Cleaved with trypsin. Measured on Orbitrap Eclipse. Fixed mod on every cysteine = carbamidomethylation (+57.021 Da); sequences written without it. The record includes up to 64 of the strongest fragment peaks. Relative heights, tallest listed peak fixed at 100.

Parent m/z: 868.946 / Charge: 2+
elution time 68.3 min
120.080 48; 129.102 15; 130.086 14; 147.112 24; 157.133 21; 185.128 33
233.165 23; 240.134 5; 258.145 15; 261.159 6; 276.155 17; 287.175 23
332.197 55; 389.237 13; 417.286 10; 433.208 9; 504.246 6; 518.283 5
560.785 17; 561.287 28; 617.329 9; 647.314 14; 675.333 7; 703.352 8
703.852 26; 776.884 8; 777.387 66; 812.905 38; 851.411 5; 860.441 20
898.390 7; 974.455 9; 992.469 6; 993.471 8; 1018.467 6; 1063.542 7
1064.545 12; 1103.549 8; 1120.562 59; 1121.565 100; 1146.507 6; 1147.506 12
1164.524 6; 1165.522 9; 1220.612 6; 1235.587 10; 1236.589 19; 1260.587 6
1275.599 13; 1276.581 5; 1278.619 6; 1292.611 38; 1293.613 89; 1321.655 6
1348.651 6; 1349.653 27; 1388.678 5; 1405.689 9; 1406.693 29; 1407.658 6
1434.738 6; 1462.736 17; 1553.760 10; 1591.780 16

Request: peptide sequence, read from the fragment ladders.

Precursor (2+) at m/z 868.946: neutral mass 1735.877 Da.

With water plus a proton (19.018) as the starting point, the y ladder from the C-terminus reads:
y1 147.112: +128.094 = K
y2 276.155: +129.043 = E
y3 389.237: +113.082 = L/I
y4 518.283: +129.046 = E
y? 1063.542: +545.259 = a gap of unknown composition
y? 1120.562: +57.020 = G
y? 1235.587: +115.025 = D
y? 1292.611: +57.024 = G
y? 1405.689: +113.078 = L/I
From: last y ion; to: whole peptide (MH+); difference: 331.20 = a gap of unknown composition

With a proton (1.007) as the starting point, the b ladder from the N-terminus reads:
b2 185.128: +184.121 = a gap that could be A + L/I
b3 332.197: +147.069 = F
b? 617.329: +285.132 = a gap that could be E + R, or V + W
b? 1348.651: +731.322 = a gap of unknown composition
Last b -> MH+ - H2O (whole peptide): 370.22 = a gap of unknown composition

Combined: (184.121 Da)FLGDG(545.259 Da)ELEK. These steps give only the mass of each gap. Any L could be I.

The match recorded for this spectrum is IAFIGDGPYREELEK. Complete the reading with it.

184.121 = IA (calculated 184.121)
545.259 = PYRE (calculated 545.260)
The whole peptide comes to 1735.878 Da, against 1735.877 measured.

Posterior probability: 0.99
Fragment assignments: y1 at 147.112, y2 at 276.155, y3 at 389.237, y4 at 518.283, y8 at 1063.542, y9 at 1120.562, y9^2+ at 560.785, y10 at 1235.587, y11 at 1292.611, y12 at 1405.689, y12^2+ at 703.352, y13^2+ at 776.884, b2 at 185.128, b3 at 332.197, b6 at 617.329, b12 at 1348.651, y1-H2O at 129.102, y1-NH3 at 130.086, y2-H2O at 258.145, y12-NH3 at 1388.678, a2 at 157.133, internal-FI-CO at 233.165, internal-FI at 261.159, internal-FIGD at 433.208, imm F at 120.080